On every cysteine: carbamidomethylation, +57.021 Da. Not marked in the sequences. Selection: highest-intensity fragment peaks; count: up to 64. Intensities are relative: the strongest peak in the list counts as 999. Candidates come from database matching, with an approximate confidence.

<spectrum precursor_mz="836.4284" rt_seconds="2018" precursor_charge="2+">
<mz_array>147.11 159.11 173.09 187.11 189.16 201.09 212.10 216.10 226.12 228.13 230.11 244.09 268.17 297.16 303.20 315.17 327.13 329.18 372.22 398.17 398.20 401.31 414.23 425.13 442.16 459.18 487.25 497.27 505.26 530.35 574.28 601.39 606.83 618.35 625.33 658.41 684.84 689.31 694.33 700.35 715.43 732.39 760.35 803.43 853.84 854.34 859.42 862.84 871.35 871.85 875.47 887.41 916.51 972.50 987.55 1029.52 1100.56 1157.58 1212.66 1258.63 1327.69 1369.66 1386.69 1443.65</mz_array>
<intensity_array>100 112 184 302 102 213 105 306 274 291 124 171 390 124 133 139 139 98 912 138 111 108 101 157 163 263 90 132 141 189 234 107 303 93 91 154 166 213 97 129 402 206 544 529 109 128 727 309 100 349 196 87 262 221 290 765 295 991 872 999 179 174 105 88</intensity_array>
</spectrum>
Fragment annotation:
  147.11 y1 +K
  372.22 y3 +PQ
  487.25 y4 +D
  574.28 y5 +S
  689.31 y6 +D
  760.35 y7 +A
  859.42 y8 +V
  972.50 y9 +I
  1029.52 y10 +G
  1100.56 y11 +A
  1157.58 y12 +G
  1258.63 y13 +T
  1386.69 y14 +Q
  187.11 b2 +VS
  414.23 b4 +VQ
  1369.66 y14-NH3
  684.84 y14-H2O^2
  268.17 b3-H2O
  497.27 b5-H2O
  625.33 b7-H2O
  159.11 a2
  212.10 int QT-H2O
  226.12 int PQ
  228.13 int VQ
  230.11 int QT
  297.16 int SVQ-H2O
  315.17 int SVQ
  329.18 int VQT
Call: VSVQTGAGIVADSDPQK (99%)
PTMs: none | Monoisotopic mass: 1670.8475 Da | Error: -3.2 ppm | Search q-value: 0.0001 | Protein: Anthranilate synthase component 1 (trpE, P20170) | Species: Synechocystis sp. | Observed mass: 1670.842 Da

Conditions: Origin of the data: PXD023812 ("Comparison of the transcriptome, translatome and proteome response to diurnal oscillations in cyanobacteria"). Derived from Synechocystis sp. PCC 6803 substr. GT-I. Conditions of this sample: strain: PCC 6803 substrain GT-I; material: cells; medium: BG-11; setting: turbidostat photobioreactor, artificial day-night light regime, 7% CO2. Cleaved with trypsin. Spectra were acquired by HCD fragmentation; the instrument was Q Exactive HF.